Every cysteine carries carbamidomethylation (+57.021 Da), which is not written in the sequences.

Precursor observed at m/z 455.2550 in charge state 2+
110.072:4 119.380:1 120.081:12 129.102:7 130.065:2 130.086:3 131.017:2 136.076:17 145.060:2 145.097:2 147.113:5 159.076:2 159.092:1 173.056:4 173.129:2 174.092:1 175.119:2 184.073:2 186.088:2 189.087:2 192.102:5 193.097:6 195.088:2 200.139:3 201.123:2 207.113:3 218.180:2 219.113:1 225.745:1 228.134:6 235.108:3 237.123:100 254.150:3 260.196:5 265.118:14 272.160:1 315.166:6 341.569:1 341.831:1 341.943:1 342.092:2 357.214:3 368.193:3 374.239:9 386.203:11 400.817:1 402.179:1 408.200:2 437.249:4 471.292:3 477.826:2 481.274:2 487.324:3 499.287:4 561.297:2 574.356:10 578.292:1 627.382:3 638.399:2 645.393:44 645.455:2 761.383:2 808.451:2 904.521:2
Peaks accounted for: 147.113 = y1 +K, 260.196 = y2 +I, 374.239 = y3 +N, 487.324 = y4 +I, 574.356 = y5 +S, 645.393 = y6 +A, 808.451 = y7 +Y, 265.118 = b2 +TY, 129.102 = y1-H2O, 130.086 = y1-NH3, 357.214 = y3-NH3, 627.382 = y6-H2O, 237.123 = a2, 159.076 = int(AS), 173.129 = int(SI-CO), 200.139 = int(IN-CO), 201.123 = int(SI), 207.113 = int(YA-CO), 228.134 = int(IN), 235.108 = int(YA), 254.150 = int(ASI-H2O), 272.160 = int(ASI), 315.166 = int(SIN), 386.203 = int(ASIN), 136.076 = Imm-Y
Potential peptides:
  TYASINIK	99%
Mods: none
Elemental formula: C41H68N10O13
Matched intensity: 74%
Backbone bonds with an ion: 7 of 7
Taxon: Phaffia rhodozyma
Measured neutral mass: 908.495 Da
Order not shown by the fragments: none

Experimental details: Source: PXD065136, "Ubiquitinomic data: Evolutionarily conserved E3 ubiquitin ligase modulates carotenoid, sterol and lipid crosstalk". The material is from Phaffia rhodozyma. Sample conditions: strain: CBS 6938; material: cells; time: 12 h culture; extract: K-ε-GG ubiquitin remnant peptide enrichment. Proteolysis was carried out with trypsin. The measurements used Q Exactive HF-X as the mass spectrometer and HCD for fragmentation.